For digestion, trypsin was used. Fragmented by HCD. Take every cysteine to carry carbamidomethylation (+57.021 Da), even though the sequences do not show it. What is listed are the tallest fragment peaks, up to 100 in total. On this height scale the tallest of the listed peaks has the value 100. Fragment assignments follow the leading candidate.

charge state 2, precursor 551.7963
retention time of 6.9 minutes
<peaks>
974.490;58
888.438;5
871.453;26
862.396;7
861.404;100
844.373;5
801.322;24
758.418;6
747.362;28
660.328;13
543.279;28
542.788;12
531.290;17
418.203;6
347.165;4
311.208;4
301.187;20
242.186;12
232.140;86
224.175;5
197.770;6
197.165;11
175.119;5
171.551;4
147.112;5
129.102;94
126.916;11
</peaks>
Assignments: 175.119 = y1, 232.140 = y2, 347.165 = y3, 418.203 = y4, 531.290 = y5, 660.328 = y6, 747.362 = y7, 861.404 = y8, 974.490 = y9, 242.186 = b2, 871.453 = b8, 844.373 = y8-NH3, 224.175 = b2-H2O, 542.788 = prec-H2O++, 543.279 = prec-NH3++
Peptide: KLNSELAN[+0.9840]GR 0.50; KLNSEIAN[+0.9840]GR 0.50
The sequence fits with Ile and with Leu.
Measured neutral mass: 1101.578 Da